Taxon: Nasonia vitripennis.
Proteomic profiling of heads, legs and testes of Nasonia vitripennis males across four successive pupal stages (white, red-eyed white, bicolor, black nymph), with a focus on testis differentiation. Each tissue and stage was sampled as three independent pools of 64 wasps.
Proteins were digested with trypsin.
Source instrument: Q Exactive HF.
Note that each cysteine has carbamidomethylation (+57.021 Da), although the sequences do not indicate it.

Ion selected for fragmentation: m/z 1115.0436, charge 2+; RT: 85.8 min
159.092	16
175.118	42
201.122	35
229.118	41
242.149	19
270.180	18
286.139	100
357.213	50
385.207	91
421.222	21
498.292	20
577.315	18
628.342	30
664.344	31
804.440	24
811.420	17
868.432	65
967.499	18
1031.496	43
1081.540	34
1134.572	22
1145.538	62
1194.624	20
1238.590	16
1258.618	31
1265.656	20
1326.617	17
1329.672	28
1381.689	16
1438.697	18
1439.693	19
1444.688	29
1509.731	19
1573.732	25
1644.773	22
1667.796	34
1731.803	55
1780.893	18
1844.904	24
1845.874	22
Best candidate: DIGVISAEDALNYGFSGVM[Oxidation]VR
Probability: 0.99
PTMs: oxidation on M19
Formula: C97H153N25O33S
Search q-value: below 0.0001
Taxon: Nasonia vitripennis
Precursor neutral mass: 2228.073 Da
Stretches of unproven order: D1-I2, G17-V18, M19-V20
Peak assignments: 175.118 [y1], 421.222 [y3], 577.315 [y5], 664.344 [y6], 811.420 [y7], 868.432 [y8], 1031.496 [y9], 1145.538 [y10], 1258.618 [y11], 1329.672 [y12], 1444.688 [y13], 1573.732 [y14], 1644.773 [y15], 1731.803 [y16], 1844.904 [y17], 229.118 [b2], 286.139 [b3], 385.207 [b4], 498.292 [b5], 804.440 [y8-CH4SO], 967.499 [y9-CH4SO], 1081.540 [y10-CH4SO], 1194.624 [y11-CH4SO], 1265.656 [y12-CH4SO], 1509.731 [y14-CH4SO], 1667.796 [y16-CH4SO], 1780.893 [y17-CH4SO], 201.122 [a2], 357.213 [a4], 270.180 [int(IGV)]